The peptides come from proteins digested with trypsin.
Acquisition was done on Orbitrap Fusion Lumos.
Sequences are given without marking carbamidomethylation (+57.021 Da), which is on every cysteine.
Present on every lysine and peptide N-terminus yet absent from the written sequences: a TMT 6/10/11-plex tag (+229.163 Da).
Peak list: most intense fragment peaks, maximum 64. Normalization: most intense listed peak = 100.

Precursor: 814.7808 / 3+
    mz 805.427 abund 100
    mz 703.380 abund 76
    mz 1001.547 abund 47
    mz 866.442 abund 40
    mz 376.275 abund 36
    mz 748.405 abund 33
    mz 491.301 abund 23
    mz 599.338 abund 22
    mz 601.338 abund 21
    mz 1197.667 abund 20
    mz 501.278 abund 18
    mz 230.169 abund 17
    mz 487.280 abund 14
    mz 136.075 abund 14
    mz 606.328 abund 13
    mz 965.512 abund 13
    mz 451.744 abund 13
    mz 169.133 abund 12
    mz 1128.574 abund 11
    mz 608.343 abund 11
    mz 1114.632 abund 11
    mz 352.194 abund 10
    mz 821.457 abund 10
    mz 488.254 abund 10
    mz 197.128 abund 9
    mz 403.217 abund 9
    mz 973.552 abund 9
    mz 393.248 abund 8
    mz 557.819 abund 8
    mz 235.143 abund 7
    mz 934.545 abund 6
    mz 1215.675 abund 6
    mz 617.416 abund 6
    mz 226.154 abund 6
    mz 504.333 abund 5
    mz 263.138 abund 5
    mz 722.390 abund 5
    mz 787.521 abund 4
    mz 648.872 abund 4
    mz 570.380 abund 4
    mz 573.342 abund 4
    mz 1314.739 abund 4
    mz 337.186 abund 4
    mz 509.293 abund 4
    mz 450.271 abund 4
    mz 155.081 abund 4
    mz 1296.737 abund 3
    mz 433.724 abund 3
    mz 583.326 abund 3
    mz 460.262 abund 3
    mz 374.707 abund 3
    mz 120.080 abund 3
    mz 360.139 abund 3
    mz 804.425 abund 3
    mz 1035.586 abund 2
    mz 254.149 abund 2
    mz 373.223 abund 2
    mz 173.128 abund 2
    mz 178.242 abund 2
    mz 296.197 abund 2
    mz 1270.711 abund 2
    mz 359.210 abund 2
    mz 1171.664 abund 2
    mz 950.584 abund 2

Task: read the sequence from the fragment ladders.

Precursor m/z = 814.7808, charge = 3+, neutral mass = 2441.321 Da.

From the C-terminus, the y series, with water plus one proton (19.018) as its origin:
y1 376.275: +357.257 = K(+229.16)
y2 491.301: +115.026 = D
y3 606.328: +115.027 = D
y4 703.380: +97.052 = P
y5 866.442: +163.062 = Y
y6 965.512: +99.070 = V
y7 1128.574: +163.062 = Y
Delta (MH+ - last y): 1313.75 = a gap of unknown composition

The b-ion series, read from the N-terminus, with a start of 1.007 (one proton):
b1 359.210: +358.203 = E with the terminal +229.16
b2 488.254: +129.044 = E
b3 601.338: +113.084 = L/I
b4 748.405: +147.067 = F
b5 805.427: +57.022 = G
b7 1001.547: +196.120 = a gap (could be P + V, in either order)
b8 1114.632: +113.085 = L/I
b9 1215.675: +101.043 = T
b10 1314.739: +99.064 = V

Combined: EELFG[196.120]LTVYVYPDDK. These steps give only the mass of each gap. Mass does not tell L from I, so L stands for either.

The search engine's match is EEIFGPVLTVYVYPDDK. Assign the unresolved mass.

PV accounts for the 196.120 gap (calc. 196.121).
The peptide's calculated mass is 2441.314 Da.

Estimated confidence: high
Interpreted peaks:
  120.08 imm. F
  136.08 imm. Y
  155.08 internal GP
  169.13 internal PV-28
  197.13 internal PV
  230.17 intact tag
  235.14 internal VY-28
  254.15 internal GPV
  263.14 internal VY
  352.19 y4^2
  359.21 b1
  376.28 y1
  433.72 y5^2
  460.26 a2
  488.25 b2
  491.30 y2
  573.34 a3
  583.33 b3-18
  601.34 b3
  606.33 y3
  703.38 y4
  748.41 b4
  805.43 b5
  866.44 y5
  965.51 y6
  973.55 a7
  1001.55 b7
  1114.63 b8
  1128.57 y7
  1197.67 b9-18
  1215.68 b9
  1296.74 b10-18
  1314.74 b10